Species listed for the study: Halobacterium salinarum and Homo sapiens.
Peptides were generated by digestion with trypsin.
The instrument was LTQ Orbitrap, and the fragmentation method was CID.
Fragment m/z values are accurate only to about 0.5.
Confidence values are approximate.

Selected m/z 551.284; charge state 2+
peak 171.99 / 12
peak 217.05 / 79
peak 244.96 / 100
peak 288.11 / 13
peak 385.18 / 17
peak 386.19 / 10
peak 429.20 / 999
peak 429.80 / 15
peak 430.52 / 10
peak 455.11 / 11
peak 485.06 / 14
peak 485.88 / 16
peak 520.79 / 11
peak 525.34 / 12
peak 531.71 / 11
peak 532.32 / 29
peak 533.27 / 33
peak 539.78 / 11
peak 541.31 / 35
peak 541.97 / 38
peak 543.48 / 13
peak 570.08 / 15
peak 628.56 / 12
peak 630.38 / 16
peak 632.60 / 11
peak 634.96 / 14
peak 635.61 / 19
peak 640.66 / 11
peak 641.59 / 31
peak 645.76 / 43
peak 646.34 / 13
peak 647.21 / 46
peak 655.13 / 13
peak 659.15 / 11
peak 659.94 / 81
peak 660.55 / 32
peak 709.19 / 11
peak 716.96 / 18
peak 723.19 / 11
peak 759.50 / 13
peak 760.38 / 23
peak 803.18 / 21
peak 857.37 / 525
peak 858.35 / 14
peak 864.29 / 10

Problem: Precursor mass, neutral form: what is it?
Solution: Mass (neutral) 1100.553 Da, computed as (m/z − 1.00728) × 2.

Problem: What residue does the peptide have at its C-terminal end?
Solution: R (arginine).

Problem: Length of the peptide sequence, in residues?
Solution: The peptide is 9 residues long.

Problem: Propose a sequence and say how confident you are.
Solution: {"MLPLDDELR": "firm"}

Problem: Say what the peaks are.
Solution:
mz,ion
217.05,a2
244.96,b2
429.20,y7++
532.32,y4
647.21,y5
760.38,y6
857.37,y7
858.35,y7 M+1

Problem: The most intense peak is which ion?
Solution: m/z 429.20 is due to y7++, that is, the last 7 residues (PLDDELR), charge 2+.